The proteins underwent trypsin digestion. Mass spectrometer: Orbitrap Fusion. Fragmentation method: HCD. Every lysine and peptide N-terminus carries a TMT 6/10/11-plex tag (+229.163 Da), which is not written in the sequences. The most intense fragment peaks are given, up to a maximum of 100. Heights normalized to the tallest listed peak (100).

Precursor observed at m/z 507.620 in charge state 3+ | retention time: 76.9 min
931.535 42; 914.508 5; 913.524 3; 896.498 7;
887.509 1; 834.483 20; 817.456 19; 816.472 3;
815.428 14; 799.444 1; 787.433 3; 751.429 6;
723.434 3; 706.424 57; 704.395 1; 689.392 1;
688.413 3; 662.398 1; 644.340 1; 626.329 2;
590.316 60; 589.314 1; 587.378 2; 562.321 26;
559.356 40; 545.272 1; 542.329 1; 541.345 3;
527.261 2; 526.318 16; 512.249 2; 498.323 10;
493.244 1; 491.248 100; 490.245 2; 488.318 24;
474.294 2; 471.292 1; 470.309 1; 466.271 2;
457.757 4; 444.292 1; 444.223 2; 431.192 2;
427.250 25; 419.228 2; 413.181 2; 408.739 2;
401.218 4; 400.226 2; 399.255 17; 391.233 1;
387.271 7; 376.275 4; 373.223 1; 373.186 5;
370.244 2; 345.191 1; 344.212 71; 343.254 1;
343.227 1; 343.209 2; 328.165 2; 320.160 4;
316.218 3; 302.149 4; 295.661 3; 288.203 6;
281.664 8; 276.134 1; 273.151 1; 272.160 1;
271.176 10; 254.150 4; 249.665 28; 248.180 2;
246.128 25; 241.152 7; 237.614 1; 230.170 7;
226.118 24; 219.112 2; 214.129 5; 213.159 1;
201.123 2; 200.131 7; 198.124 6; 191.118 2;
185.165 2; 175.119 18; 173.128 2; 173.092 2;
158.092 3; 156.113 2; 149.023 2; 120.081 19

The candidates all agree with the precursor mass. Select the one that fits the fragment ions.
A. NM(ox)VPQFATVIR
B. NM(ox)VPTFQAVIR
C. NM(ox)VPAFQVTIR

It's A: NM(ox)VPQFATVIR. Matched fragment ions of the b and y series: 13 for A, 10 for B and 10 for C.

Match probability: 99%
Explained peaks:
491.248 b2
344.212 b1
590.316 b3
706.424 y6
931.535 y8
559.356 y5
562.321 a3
427.250 b2-CH4SO
488.318 y4
226.118 PQ internal
834.483 y7
817.456 y7-NH3
120.081 imm. F
175.119 y1
526.318 b3-CH4SO
815.428 b5
271.176 y2-NH3
387.271 y3
230.170 tag ion
198.124 PQ-CO internal
288.203 y2
751.429 b5-CH4SO
914.508 y8-NH3
373.186 PQF internal
320.160 FAT internal
254.150 ATV-H2O internal
302.149 FAT-H2O internal
457.757 y8-NH3^2
316.218 a1
787.433 a5
541.345 y5-H2O
688.413 y6-H2O
913.524 y8-H2O
816.472 y7-H2O
158.092 y1-NH3
201.123 TV internal
444.223 PQFA internal
370.244 y3-NH3
219.112 FA internal
173.092 AT internal
408.739 y7-H2O^2
173.128 TV-CO internal
191.118 FA-CO internal
466.271 y8^2
419.228 FATV internal
185.165 VI-CO internal
213.159 VI internal
689.392 y6-NH3
471.292 y4-NH3
644.340 PQFATV internal
545.272 PQFAT internal
272.160 ATV internal
276.134 QF internal
542.329 y5-NH3
470.309 y4-H2O